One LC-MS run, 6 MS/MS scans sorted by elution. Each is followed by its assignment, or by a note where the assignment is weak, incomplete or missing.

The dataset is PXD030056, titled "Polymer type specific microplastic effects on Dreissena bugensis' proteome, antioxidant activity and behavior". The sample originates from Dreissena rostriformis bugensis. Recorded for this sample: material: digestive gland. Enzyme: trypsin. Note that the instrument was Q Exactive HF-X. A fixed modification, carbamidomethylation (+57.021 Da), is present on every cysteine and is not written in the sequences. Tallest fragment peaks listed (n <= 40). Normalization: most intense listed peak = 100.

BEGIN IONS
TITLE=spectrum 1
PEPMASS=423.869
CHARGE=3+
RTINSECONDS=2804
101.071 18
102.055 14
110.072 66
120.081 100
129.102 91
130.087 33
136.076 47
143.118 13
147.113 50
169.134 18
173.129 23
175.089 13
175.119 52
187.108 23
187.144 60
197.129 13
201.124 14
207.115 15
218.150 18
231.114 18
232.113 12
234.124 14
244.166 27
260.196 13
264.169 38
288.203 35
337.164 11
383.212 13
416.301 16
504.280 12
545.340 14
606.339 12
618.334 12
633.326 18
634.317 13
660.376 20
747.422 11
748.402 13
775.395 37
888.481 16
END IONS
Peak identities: no assignments
Ranked matches: unidentified

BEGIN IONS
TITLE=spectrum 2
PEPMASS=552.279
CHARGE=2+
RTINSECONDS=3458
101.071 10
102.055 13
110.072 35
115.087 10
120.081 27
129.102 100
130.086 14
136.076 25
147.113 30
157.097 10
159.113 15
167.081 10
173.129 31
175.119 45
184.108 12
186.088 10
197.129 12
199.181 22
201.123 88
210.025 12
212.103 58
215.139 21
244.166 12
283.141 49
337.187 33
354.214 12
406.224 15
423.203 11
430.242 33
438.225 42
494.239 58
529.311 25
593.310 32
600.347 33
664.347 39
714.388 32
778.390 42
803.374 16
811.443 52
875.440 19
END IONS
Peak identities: y1 = 175.119; a2 = 201.123; PNA internal = 283.141; y8-CH4SO++ = 406.224; y3 = 423.203; y4-CH4SO = 430.242; y8++ = 438.225; y4 = 494.239; y5-CH4SO = 529.311; y5 = 593.310; y6-CH4SO = 600.347; y6 = 664.347; y7-CH4SO = 714.388; y7 = 778.390; y8-CH4SO = 811.443; y8 = 875.440
Ranked matches: {"DIPNAVATM[Oxidation]R": "99%"}
Explained intensity: 53%
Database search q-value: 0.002
Source protein: phosphoglycerate dehydrogenase (DPMN_057570, A0A9D4C0G7)

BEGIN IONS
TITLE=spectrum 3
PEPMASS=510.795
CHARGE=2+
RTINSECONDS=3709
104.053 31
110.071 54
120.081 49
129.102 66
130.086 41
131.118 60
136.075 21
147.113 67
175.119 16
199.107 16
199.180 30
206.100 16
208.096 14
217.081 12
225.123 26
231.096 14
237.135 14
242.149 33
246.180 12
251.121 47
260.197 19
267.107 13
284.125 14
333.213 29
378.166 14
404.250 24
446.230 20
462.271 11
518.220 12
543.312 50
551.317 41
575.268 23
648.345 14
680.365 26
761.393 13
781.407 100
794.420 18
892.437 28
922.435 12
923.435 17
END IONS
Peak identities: no assignments
Ranked matches: no confident match

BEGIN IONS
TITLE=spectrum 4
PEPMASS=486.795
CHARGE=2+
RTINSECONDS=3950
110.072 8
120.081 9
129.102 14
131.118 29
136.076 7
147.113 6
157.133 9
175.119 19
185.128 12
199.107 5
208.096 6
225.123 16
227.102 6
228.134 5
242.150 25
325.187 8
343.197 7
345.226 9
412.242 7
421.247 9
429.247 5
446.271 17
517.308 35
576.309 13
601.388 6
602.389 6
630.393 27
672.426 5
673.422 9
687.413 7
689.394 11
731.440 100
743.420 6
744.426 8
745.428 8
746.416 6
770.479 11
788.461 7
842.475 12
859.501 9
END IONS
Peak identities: LA-CO internal = 157.133; y1 = 175.119; LA internal = 185.128; b2-NH3 = 225.123; b2 = 242.150; b3-H2O = 325.187; b3 = 343.197; y3 = 345.226; y8-H2O++ = 421.247; y4-NH3 = 429.247; y4 = 446.271; y5 = 517.308; y6 = 630.393; y7 = 731.440; y8-NH3 = 842.475; y8 = 859.501
Ranked matches: {"LQTLATGLR": "99%"}
Explained intensity: 61%
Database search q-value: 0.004
Source protein: Delta-1-pyrroline-5-carboxylate synthase (DPMN_165138, A0A9D4EWJ9)

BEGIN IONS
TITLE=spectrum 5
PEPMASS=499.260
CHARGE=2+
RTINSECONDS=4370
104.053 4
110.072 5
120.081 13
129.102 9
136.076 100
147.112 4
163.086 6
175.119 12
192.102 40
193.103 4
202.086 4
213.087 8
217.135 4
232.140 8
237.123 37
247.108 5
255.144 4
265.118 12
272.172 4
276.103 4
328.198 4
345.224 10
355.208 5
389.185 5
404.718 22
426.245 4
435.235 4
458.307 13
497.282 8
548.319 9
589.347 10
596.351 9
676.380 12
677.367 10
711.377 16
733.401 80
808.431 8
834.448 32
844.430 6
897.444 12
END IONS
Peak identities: no assignments
Ranked matches: no reliable match

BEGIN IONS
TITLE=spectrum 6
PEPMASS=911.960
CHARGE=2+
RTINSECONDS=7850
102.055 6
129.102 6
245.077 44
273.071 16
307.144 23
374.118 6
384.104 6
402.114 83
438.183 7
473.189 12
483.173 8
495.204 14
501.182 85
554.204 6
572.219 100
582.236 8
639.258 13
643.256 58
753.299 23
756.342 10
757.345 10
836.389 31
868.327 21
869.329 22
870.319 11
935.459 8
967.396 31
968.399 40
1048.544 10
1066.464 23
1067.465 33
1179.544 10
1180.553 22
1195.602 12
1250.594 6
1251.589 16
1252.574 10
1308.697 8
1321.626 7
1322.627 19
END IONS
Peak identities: immonium E = 102.055; y7 = 836.389; y8 = 935.459; y9 = 1048.544; y10 = 1195.602; y11 = 1308.697
Ranked matches: {"QGPTMLFLVPGNYETR": "80%"}